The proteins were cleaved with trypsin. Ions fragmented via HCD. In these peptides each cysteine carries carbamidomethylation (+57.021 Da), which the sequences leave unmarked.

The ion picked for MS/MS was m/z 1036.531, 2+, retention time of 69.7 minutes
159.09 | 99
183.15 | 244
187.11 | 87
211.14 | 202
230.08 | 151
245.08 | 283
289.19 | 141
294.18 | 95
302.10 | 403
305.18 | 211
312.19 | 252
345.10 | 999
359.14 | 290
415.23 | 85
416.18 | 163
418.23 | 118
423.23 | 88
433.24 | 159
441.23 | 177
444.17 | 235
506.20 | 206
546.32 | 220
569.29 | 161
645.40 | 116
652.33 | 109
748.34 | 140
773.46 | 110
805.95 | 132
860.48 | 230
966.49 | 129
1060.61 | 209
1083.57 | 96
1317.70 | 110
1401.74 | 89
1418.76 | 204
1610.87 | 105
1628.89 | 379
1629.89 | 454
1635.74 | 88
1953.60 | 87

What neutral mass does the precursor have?
2071.047 Da, which is the difference m/z − 1.00728 multiplied by 2.

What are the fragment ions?
183.15 internal PL-CO; 187.11 internal VS; 211.14 internal PL; 230.08 b2; 245.08 internal ED; 294.18 internal PLT-H2O; 305.18 y3; 312.19 internal PLT; 345.10 b3; 415.23 y4-H2O; 416.18 a4; 433.24 y4; 441.23 internal PLTE; 444.17 b4; 546.32 y5; 569.29 internal PLTEQ; 645.40 y6; 773.46 y7; 805.95 y15-H2O 2+; 860.48 y8; 1060.61 y10; 1317.70 y12; 1401.74 y13-NH3; 1418.76 y13; 1610.87 y15-H2O; 1628.89 y15; 1629.89 y15 isotope

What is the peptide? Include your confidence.
[+43.0058]-GEDVPLTEQTVSQVLQSAK (confident)

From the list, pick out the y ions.
y3, y4, y5, y6, y7, y8, y10, y12, y13 and y15.

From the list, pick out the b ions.
b2, b3 and b4.

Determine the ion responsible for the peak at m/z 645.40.
m/z 645.40 is due to y6, that is, the last 6 residues (VLQSAK), charge 1+.